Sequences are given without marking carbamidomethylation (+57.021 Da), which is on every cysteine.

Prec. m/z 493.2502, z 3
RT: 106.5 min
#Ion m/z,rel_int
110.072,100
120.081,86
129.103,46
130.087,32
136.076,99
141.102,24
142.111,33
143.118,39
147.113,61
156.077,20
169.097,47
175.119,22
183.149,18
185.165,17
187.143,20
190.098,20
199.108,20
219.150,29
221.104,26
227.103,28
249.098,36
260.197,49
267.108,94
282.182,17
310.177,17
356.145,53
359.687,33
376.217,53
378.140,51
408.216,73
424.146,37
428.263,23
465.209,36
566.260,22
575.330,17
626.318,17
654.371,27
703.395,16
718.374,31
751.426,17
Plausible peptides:
1. ADLHEFYQVDLK, probable, 90%
Modified residues: none
Molecular formula: C68H100N16O21
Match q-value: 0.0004
Protein match: Glycogen debranching enzyme (agl-1, O62334)
Location: 283-294
Taxon: Caenorhabditis elegans
Precursor neutral mass: 1476.729 Da
Peak identities: 147.11 y1; 260.20 y2; 566.26 b5; 129.10 y1-H2O; 130.09 y1-NH3; 110.07 immonium H; 120.08 immonium F; 136.08 immonium Y

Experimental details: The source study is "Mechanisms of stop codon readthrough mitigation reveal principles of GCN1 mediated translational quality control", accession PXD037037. The study's record names Caenorhabditis elegans and Homo sapiens. Digestion protease: trypsin. Fragmentation by HCD; spectra measured on Q Exactive HF.